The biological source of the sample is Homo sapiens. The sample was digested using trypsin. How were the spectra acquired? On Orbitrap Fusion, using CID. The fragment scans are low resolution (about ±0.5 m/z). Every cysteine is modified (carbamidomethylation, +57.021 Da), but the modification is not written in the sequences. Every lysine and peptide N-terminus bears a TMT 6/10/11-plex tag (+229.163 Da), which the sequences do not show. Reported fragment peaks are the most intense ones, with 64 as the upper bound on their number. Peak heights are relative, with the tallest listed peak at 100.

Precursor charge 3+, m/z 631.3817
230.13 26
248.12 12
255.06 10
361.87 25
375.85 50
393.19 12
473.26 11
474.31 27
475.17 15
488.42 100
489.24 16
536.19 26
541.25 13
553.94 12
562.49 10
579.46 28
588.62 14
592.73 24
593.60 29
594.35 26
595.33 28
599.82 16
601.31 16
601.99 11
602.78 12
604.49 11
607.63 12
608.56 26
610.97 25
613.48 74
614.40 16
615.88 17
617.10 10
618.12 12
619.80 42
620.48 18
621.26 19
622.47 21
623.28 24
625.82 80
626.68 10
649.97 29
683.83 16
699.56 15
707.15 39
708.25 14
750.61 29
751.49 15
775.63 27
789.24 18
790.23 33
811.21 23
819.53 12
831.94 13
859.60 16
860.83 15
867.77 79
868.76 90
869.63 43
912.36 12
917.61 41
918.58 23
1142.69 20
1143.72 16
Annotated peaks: [(375.85, "b2++"), (393.19, "b1"), (488.42, "b4++"), (593.60, "b6++"), (625.82, "prec-H2O+++"), (649.97, "b7++"), (707.15, "b8++"), (750.61, "b2 or y11++"), (775.63, "b9++"), (811.21, "b10++"), (819.53, "a3"), (859.60, "b11++"), (917.61, "y8"), (918.58, "y8 iso1"), (1142.69, "y10"), (1143.72, "y10 iso1")]
Best hit: YKPQPLINHAPR
Chance of being right: 99%
Other possibilities: none
PTMs: only the fixed ones
Theoretical neutral mass: 1891.1198 Da
Precursor error: +1.8 ppm
Intensity explained: 34%
Bonds covered: 9 of 11
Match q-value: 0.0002
Protein match: Cyclin-dependent kinase 17 (CDK17, Q00537)
Residues: 430-441
Protein's organism: Homo sapiens
Observed mass: 1891.123 Da
Order taken from the database: P3-Q4, P5-L6